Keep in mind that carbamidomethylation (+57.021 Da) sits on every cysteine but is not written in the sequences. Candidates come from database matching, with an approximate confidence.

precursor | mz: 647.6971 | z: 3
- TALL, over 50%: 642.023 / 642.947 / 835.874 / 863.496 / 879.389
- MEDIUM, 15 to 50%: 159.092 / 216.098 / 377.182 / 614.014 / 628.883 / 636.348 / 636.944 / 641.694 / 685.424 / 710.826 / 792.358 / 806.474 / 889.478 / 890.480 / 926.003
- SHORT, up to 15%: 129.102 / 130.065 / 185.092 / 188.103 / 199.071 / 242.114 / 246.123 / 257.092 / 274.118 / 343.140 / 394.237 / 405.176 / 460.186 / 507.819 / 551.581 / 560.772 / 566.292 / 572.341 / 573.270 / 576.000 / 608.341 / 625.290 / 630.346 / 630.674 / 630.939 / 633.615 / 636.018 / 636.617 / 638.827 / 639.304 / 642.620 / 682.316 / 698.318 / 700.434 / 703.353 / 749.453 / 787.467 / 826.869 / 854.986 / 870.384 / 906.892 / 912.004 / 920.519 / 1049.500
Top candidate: TNNNQILEVKSPIKQSK
Assignment confidence: 99%
Intensity explained: 40% | Bonds covered: 10 of 16 | Residues whose order the peaks leave open: V9-K10, P12-K17
Annotated peaks: 129.102 = y1-H2O | 188.103 = a2 | 199.071 = b2-NH3 | 216.098 = b2 | 394.237 = y7++ | 507.819 = y9++ | 572.341 = y10++ | 576.000 = y15+++ | 614.014 = y16+++ | 628.883 = y11++ | 641.694 = p-H2O+++ | 642.023 = p-NH3+++ | 685.424 = y12++ | 700.434 = y6 | 749.453 = y13++ | 787.467 = y7 | 806.474 = y14++ | 854.986 = y15-NH3++ | 863.496 = y15++ | 889.478 = b16-NH3++ | 912.004 = y16-NH3++ | 920.519 = y16++

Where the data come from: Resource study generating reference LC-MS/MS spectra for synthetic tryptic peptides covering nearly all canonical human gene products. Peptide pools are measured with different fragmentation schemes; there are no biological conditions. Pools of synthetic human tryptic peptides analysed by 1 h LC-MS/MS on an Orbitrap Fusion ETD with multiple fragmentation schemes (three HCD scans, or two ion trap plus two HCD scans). Conditions of this sample: run type: standard. Fragmentation by HCD. These are synthetic peptides, not a digest.